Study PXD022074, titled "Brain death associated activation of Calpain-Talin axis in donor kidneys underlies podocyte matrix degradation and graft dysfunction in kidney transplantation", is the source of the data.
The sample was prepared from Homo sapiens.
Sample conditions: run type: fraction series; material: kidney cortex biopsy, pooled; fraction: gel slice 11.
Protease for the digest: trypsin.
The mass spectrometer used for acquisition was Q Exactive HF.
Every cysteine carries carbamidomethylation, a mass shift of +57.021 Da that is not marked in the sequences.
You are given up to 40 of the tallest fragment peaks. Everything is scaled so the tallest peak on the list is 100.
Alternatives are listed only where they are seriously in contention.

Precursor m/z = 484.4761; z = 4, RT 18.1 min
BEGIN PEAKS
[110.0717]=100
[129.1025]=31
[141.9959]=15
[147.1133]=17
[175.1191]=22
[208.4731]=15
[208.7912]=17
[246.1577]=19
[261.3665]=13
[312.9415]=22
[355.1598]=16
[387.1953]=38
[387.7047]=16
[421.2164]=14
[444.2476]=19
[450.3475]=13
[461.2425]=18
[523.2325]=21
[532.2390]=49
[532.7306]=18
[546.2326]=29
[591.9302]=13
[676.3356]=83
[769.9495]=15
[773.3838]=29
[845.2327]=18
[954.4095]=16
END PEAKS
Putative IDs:
1) GDHSSREQGHAPGGTSQAR (highly likely, 90%)
Mass error: +0.7 ppm
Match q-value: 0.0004
Protein match: Insulin-like growth factor 2 mRNA-binding protein 2 (IGF2BP2, Q9Y6M1)
Protein positions: 172-190
Taxon: Homo sapiens
Observed mass: 1933.875 Da
Stretches of unproven order: G1-G9, G13-T15, S16-Q17
What each peak is:
* 110.0717 = H immonium
* 175.1191 = y1
* 246.1577 = y2
* 387.1953 = y8(2+)
* 461.2425 = y4
* 546.2326 = b10(2+)
* 676.3356 = y7
* 773.3838 = y8
* 954.4095 = b9